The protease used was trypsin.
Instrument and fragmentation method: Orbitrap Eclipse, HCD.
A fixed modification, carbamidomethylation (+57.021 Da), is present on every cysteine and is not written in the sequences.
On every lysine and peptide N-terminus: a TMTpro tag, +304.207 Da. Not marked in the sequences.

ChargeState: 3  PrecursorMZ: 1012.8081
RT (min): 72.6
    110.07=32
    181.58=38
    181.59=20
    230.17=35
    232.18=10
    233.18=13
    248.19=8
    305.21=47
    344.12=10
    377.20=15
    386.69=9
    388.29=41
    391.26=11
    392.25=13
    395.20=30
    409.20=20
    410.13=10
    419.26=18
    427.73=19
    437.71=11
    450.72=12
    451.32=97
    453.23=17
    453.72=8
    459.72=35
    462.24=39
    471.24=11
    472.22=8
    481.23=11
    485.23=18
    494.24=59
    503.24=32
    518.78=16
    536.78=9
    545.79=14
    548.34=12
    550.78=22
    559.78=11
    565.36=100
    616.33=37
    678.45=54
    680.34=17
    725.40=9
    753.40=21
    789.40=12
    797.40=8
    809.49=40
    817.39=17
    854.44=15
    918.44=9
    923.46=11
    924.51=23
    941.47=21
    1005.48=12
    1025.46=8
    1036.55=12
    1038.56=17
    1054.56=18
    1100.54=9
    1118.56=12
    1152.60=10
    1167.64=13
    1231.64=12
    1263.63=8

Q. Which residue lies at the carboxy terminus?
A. K (lysine).

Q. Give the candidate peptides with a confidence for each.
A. NM[+15.9949]NHTSILQS[+79.9663]NDENNDMLNK (high)

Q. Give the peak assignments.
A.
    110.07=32 immonium H
    181.58=38 ?
    181.59=20 ?
    230.17=35 ?
    232.18=10 ?
    233.18=13 ?
    248.19=8 ?
    305.21=47 cleaved tag
    344.12=10 internal-NND
    377.20=15 ?
    386.69=9 ?
    388.29=41 ?
    391.26=11 a1
    392.25=13 ?
    395.20=30 ?
    409.20=20 b4++
    410.13=10 ?
    419.26=18 b1
    427.73=19 ?
    437.71=11 ?
    450.72=12 b5-H2O++
    451.32=97 y1
    453.23=17 ?
    453.72=8 ?
    459.72=35 b5++
    462.24=39 ?
    471.24=11 ?
    472.22=8 ?
    481.23=11 ?
    485.23=18 ?
    494.24=59 b6-H2O++
    503.24=32 b6++
    518.78=16 ?
    536.78=9 ?
    545.79=14 ?
    548.34=12 y2-NH3
    550.78=22 b7-H2O++
    559.78=11 b7++
    565.36=100 y2
    616.33=37 b3-CH4SO
    678.45=54 y3
    680.34=17 b3
    725.40=9 ?
    753.40=21 b4-CH4SO
    789.40=12 a4
    797.40=8 ?
    809.49=40 y4
    817.39=17 b4
    854.44=15 b5-CH4SO
    918.44=9 b5
    923.46=11 ?
    924.51=23 y5
    941.47=21 b6-CH4SO
    1005.48=12 b6
    1025.46=8 ?
    1036.55=12 ?
    1038.56=17 y6
    1054.56=18 b7-CH4SO
    1100.54=9 b7-H2O
    1118.56=12 b7
    1152.60=10 y7
    1167.64=13 b8-CH4SO
    1231.64=12 b8
    1263.63=8 y8-H2O

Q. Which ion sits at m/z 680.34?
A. That peak, m/z 680.34, is b3: the first 3 residues (NMN), charge 1+.